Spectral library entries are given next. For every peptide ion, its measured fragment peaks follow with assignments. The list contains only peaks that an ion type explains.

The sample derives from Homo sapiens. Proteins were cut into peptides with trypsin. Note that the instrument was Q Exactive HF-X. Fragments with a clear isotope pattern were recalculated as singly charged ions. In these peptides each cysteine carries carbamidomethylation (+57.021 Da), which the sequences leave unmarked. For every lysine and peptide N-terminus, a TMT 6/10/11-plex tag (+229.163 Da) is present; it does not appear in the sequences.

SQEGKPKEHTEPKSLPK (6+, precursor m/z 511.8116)
  230.171:100 intact tag
  473.330:69 y_2
  1571.939:59 b_8
  1708.999:39 b_9
  317.203:36 b_1
  1127.757:34 y_6
  376.276:28 y_1
  1681.005:25 a_9
  1792.036:21 b_10-H2O
  988.585:21 b_5
  110.072:19 imm. H
  1442.896:18 b_7
  1543.947:18 a_8
  1939.089:15 b_11
  1921.080:11 b_11-H2O
  237.169:10 y_2^2
Match probability: 0.99